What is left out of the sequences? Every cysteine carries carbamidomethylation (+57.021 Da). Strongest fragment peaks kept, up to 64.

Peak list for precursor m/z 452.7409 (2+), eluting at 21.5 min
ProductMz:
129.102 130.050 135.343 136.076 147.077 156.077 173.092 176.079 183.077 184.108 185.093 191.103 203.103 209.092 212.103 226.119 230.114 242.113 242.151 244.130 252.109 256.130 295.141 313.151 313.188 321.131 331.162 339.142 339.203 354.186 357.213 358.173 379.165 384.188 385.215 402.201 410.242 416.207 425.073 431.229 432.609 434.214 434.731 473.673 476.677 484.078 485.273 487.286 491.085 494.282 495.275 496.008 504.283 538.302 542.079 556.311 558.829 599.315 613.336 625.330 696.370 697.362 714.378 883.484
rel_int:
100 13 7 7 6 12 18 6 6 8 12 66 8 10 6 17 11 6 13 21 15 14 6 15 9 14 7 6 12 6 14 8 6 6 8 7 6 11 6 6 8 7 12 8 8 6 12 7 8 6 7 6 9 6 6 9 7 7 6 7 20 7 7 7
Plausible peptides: {"DKLQAGTTA": "firm, 99%"}
Formula: C37H65N11O15
Precursor mass error: +1.2 ppm
Explained intensity: 35%
Source protein: Protein purity of essence (LOC113494523, A0A7E5VK81)
Residues: 1014-1022
Protein's organism: Trichoplusia ni
Precursor neutral mass: 903.467 Da
Residues the ladder does not order: D1-K2, T8-A9
Ions assigned:
y2 191.103
b2 244.130
b3 357.213
b4 485.273
b5 556.311
b6 613.336
b7 714.378
y2-H2O 173.092
y4-H2O 331.162
y5-H2O 402.201
b2-H2O 226.119
b3-H2O 339.203
b5-H2O 538.302
b7-H2O 696.370
AGT-H2O internal 212.103
AGT internal 230.114
LQA internal 313.188
QAGT internal 358.173

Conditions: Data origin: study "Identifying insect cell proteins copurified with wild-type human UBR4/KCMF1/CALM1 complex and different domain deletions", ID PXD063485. The sample comes from Trichoplusia ni. Protease used: Asp-N. Fragment spectra were generated by HCD and measured on Orbitrap Exploris 480.